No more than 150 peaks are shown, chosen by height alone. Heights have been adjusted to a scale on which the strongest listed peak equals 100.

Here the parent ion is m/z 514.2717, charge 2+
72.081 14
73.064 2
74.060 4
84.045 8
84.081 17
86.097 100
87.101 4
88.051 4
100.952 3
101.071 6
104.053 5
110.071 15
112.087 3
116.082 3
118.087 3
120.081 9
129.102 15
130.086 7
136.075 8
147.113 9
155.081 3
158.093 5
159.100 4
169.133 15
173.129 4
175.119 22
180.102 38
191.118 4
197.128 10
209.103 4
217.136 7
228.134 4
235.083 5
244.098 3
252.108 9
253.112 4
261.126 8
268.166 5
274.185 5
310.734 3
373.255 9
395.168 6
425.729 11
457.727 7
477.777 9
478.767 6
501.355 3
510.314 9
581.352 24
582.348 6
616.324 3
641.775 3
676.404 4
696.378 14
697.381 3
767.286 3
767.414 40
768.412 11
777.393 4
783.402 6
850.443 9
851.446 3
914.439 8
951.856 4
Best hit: IM[Oxidation]ADAHVVR (confidence 0.99)
Formula: C43H74N14O13S | Calculated monoisotopic mass: 1026.5280 Da | Precursor error: +0.8 ppm | Share of listed intensity explained: 56% | Protein match: fructose-bisphosphate aldolase (HMP0721_2278, E6MJU3) | Precursor neutral mass: 1026.529 Da | Stretches of unproven order: none
Assigned peaks: imm(V) = 72.081, imm(L/I) = 86.097, imm(L/I) iso1 = 87.101, imm(M) = 104.053, imm(H) = 110.071, imm(R-NH3) = 112.087, y(1)-NH3 = 158.093, y(1) = 175.119, b(2)-CH4SO = 197.128, AH internal = 209.103, b(2) = 261.126, b(3)-CH4SO = 268.166, y(2) = 274.185, y(3) = 373.255, ADAH internal = 395.168, y(8)-CH4SO++ = 425.729, y(8)++ = 457.727, y(4) = 510.314, y(5) = 581.352, y(6) = 696.378, y(6) iso1 = 697.381, y(7) = 767.414, y(7) iso1 = 768.412, y(8) = 914.439

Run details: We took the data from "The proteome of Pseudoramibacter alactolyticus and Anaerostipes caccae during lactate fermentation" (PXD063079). The study's record names Anaerostipes caccae and Pseudoramibacter alactolyticus. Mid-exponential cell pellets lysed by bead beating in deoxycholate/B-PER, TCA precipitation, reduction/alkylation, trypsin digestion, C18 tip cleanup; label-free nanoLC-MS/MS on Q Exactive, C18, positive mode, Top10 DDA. The proteins had been digested by trypsin. Which instrument and fragmentation? Q Exactive and HCD.